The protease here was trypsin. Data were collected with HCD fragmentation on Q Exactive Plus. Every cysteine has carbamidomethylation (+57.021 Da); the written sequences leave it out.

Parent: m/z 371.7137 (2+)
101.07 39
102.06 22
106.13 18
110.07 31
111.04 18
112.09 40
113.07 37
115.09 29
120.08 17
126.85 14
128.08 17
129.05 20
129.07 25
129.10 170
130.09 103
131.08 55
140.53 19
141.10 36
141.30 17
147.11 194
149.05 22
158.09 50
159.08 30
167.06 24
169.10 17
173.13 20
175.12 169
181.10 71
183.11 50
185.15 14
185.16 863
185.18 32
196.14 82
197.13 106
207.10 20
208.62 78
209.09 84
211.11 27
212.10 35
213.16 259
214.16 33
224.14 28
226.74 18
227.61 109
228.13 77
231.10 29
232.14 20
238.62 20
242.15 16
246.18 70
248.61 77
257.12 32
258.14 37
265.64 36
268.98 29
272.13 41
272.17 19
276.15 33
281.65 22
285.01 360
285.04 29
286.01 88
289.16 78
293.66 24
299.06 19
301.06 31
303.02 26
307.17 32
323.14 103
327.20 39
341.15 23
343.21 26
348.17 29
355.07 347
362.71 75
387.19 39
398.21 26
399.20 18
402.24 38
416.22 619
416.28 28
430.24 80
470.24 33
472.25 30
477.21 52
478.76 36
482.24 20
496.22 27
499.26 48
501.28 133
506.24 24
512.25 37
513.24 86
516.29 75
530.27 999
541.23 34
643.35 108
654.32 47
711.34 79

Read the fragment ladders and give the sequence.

Precursor neutral mass is 741.413 Da (m/z 371.7137, charge state 2+).

The y-ion series, read from the C-terminus, with a start of 19.018 (water plus a proton):
y1 175.12: +156.10 = R
y2 232.14: +57.02 = G
y4 416.22: +184.08 = perhaps P + S (order unknown)
y5 530.27: +114.05 = N
y6 643.35: +113.08 = L/I
Step from the last y ion to MH+: 99.07 = V

b ladder as read from the N-terminus, with a proton (1.007) as the base:
b2 213.16: +212.15 = perhaps L/I + V (order unknown)
b3 327.20: +114.04 = N

Combined: VLN(184.08 Da)GR. These steps give only the mass of each gap. I and L are not distinguished.

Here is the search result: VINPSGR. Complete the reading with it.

- PS: calculated 184.085, observed 184.08
Whole peptide: calculated 741.413 Da, measured 741.413.

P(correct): 98%
Assigned peaks: 112.09 [imm. R-NH3]; 158.09 [y1-NH3]; 175.12 [y1]; 185.16 [a2]; 208.62 [y4++]; 212.10 [internal NP]; 213.16 [b2]; 228.13 [internal IN]; 232.14 [y2]; 257.12 [y5-NH3++]; 265.64 [y5++]; 327.20 [b3]; 362.71 [precursor-H2O++]; 398.21 [y4-H2O]; 399.20 [y4-NH3]; 416.22 [y4]; 512.25 [y5-H2O]; 513.24 [y5-NH3]; 530.27 [y5]; 643.35 [y6]